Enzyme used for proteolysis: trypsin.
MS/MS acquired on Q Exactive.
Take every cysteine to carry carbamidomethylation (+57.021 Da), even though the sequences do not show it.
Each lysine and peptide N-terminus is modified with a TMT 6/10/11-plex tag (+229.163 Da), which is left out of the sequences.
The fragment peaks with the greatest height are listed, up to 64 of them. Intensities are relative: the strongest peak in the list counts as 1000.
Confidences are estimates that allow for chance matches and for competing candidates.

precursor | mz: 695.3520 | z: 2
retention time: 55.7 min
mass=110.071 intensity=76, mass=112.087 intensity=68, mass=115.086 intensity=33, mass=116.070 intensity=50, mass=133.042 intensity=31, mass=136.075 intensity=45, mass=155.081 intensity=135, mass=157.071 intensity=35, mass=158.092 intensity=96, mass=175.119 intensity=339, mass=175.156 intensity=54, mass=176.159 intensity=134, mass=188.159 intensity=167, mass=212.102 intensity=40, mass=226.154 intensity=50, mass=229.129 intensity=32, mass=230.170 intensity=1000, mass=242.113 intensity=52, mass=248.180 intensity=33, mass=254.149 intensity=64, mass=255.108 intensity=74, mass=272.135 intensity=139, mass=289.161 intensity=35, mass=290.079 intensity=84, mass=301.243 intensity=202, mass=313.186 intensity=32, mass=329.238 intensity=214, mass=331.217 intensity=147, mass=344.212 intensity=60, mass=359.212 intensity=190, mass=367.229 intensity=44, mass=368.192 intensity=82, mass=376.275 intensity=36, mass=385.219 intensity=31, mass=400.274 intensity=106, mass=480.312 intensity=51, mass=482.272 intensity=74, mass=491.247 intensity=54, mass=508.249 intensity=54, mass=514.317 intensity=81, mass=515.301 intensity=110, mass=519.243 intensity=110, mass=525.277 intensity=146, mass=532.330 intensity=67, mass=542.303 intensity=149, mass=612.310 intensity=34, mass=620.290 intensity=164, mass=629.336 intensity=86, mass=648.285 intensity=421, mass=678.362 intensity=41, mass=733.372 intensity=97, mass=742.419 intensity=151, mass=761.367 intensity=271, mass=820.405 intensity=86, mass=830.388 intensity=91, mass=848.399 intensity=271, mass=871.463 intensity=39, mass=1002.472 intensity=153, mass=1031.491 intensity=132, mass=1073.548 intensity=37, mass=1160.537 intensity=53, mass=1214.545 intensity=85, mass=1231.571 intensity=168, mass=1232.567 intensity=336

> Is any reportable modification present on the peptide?
None to report.

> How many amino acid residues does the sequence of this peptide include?
It contains 10 residues.

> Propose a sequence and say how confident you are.
ECELSPGVNR
Estimated confidence: 99%

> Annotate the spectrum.
| m/z | ion |
|---|---|
| 112.087 | R-NH3 immonium |
| 133.042 | C(cam) immonium |
| 155.081 | int. PG |
| 158.092 | y1-NH3 |
| 175.119 | y1 |
| 230.170 | whole tag |
| 242.113 | int. SPG |
| 254.149 | int. PGV |
| 272.135 | y2-NH3 |
| 289.161 | y2 |
| 290.079 | int. CE |
| 331.217 | a1 |
| 359.212 | b1 |
| 368.192 | int. PGVN |
| 491.247 | a2 |
| 519.243 | b2 |
| 525.277 | y5-NH3 |
| 542.303 | y5 |
| 612.310 | y6-NH3 |
| 620.290 | a3 |
| 629.336 | y6 |
| 648.285 | b3 |
| 733.372 | a4 |
| 742.419 | y7 |
| 761.367 | b4 |
| 820.405 | a5 |
| 830.388 | b5-H2O |
| 848.399 | b5 |
| 871.463 | y8 |
| 1002.472 | b7 |
| 1031.491 | y9 |

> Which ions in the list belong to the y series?
y1, y2, y5, y6, y7, y8 and y9.